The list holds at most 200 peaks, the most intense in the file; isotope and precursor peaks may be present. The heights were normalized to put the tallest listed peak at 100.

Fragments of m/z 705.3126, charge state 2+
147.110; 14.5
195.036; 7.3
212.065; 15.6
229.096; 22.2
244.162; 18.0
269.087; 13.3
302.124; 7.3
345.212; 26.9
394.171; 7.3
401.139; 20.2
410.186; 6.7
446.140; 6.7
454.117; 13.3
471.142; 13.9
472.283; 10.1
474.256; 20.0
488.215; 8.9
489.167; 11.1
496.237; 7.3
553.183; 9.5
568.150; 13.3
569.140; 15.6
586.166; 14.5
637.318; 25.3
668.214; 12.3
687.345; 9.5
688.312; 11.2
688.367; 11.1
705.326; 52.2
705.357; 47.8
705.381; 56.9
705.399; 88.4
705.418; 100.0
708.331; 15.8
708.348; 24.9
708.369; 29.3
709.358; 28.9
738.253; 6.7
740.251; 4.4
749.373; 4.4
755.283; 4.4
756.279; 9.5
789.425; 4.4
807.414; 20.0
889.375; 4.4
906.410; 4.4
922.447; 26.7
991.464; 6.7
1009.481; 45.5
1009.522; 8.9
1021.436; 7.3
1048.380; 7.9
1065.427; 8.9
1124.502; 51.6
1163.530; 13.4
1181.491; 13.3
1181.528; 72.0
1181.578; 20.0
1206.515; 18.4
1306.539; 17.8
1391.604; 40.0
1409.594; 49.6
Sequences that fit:
- NNGDSDVAYETPK	0.99
Error: -0.0 ppm
Matched intensity: 39%
Bond coverage: 11 of 12
Measured neutral mass: 1408.611 Da
What each peak is:
y1: 147.110
b2-NH3: 212.065
b2: 229.096
y2: 244.162
b3-NH3: 269.087
y3: 345.212
b4: 401.139
b5-NH3: 471.142
y4: 474.256
y9-H2O++: 496.237
b6-NH3: 586.166
y5: 637.318
y6: 708.348
b8-H2O: 755.283
b8-NH3: 756.279
y7-H2O: 789.425
y7: 807.414
y8: 922.447
y9-H2O: 991.464
y9: 1009.481
b10-NH3: 1048.380
b10: 1065.427
y10: 1124.502
y11-H2O: 1163.530
y11: 1181.528

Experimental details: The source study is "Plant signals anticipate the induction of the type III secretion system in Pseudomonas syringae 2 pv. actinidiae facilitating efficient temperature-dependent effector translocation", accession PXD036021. Sample origin: Pseudomonas syringae. Secretome of Pseudomonas syringae pv. actinidiae biovar 3 was compared after 24 h in hrp-inducing minimal medium with or without kiwifruit or tomato leaf extract. The study asks how plant signals and temperature affect type III secretion and protein secretion. Cleaved with trypsin. Source instrument: TripleTOF 5600.